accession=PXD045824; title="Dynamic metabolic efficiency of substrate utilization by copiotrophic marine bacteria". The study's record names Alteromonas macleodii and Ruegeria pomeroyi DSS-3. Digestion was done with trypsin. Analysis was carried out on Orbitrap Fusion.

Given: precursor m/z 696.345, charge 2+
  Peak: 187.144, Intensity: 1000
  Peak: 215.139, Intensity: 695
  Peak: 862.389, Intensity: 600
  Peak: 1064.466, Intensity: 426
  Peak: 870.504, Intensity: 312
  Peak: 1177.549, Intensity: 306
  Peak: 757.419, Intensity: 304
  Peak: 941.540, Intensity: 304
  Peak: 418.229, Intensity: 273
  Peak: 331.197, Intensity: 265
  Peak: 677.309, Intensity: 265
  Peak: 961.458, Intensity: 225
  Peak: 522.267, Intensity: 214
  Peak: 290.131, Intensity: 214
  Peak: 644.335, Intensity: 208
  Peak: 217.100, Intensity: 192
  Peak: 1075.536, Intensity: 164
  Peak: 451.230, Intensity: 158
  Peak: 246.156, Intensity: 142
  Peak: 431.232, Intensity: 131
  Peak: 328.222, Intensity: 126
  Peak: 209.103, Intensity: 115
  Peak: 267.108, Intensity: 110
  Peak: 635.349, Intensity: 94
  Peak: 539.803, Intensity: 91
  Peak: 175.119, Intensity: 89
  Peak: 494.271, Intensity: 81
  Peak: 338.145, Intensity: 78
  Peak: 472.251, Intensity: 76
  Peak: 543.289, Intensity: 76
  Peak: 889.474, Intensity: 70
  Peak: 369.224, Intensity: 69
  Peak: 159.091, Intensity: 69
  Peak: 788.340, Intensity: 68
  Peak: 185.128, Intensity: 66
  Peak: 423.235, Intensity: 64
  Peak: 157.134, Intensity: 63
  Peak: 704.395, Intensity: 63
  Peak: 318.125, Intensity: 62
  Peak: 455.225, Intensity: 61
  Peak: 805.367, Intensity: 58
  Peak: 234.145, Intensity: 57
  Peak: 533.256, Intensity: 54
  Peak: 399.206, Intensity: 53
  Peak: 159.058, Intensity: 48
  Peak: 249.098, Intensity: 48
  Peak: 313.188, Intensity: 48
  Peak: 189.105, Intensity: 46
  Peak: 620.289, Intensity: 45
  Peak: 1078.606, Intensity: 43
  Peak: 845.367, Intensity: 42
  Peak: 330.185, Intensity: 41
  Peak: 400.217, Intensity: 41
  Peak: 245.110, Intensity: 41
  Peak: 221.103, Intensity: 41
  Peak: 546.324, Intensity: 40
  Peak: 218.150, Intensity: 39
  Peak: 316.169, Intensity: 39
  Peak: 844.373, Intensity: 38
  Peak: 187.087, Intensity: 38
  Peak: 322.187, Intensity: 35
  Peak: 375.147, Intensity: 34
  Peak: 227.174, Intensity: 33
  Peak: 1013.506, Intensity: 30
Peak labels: 234.15 y2, 331.20 y3, 418.23 y4, 533.26 y5, 620.29 y6, 677.31 y7, 805.37 y8, 862.39 y9, 961.46 y10, 1064.47 y11, 1177.55 y12, 215.14 b2, 328.22 b3, 431.23 b4, 313.19 y3-H2O, 400.22 y4-H2O, 788.34 y8-NH3, 844.37 y9-H2O, 845.37 y9-NH3, 187.14 a2, 189.11 internal LC-CO, 217.10 internal LC, 227.17 internal LL, 316.17 internal LCV, 330.19 internal LLC
Candidates, best first: {"TLLCVGQGSDSPSK": "99%"}
Molecular formula: C57H98N16O22S
Calculated mass: 1390.6762 Da
Cleavages seen: 11 of 13
Protein match: Probable cytosol aminopeptidase (pepA, Q5LQN5)
Protein positions: 225-238
Organism: Ruegeria pomeroyi
Neutral mass: 1390.675 Da
Order not fixed by the main ion series: T1-L2, S13-K14